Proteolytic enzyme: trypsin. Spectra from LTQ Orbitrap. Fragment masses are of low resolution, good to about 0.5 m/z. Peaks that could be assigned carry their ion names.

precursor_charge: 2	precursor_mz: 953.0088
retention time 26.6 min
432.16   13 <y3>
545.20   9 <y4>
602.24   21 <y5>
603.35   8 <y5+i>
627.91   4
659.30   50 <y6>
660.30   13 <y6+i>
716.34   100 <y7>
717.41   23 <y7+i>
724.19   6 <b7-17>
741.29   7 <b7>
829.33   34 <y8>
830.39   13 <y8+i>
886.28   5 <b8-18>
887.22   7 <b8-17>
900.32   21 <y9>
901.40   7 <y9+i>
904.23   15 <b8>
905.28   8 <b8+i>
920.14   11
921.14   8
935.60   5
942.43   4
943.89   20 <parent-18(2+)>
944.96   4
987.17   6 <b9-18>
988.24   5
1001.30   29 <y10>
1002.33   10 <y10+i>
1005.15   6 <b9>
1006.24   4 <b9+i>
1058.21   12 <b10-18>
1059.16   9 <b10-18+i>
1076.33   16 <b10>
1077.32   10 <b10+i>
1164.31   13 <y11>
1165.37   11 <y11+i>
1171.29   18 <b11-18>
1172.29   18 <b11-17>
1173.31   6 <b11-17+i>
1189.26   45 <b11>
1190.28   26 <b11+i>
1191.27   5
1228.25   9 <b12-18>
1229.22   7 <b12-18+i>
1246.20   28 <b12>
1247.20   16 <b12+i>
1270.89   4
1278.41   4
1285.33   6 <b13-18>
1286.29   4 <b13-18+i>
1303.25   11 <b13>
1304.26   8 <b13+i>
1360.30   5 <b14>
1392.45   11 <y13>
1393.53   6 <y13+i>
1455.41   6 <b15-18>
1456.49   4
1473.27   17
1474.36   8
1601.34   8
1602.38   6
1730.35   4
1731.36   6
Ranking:
1. LTNAIDLYTALGGGLQER: 0.99
Monoisotopic mass: 1904.0003 Da
Error: +1.4 ppm
Bonds covered: 10 of 17
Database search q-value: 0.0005
Observed mass: 1904.003 Da
Residues the ladder does not order: L1-I5, D6-L7, Q16-R18